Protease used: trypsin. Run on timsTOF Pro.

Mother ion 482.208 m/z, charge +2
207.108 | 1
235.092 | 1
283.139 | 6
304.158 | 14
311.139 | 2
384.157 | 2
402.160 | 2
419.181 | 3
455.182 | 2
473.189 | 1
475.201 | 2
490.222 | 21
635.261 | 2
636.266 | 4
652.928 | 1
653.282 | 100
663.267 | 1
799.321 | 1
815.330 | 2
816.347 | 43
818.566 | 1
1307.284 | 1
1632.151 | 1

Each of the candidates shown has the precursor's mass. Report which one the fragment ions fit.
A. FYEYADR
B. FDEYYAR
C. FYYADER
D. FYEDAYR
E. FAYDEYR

FYYADER (C). Counting the matched b and y ions gives 3 for A, 1 for B, 6 for C, 3 for D and 1 for E.

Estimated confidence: high
Identified fragments:
- a2, 283.139
- y2, 304.158
- b2, 311.139
- y3-NH3, 402.160
- y3, 419.181
- y4-NH3, 473.189
- y4, 490.222
- y5-NH3, 636.266
- y5, 653.282
- y6-NH3, 799.321
- y6, 816.347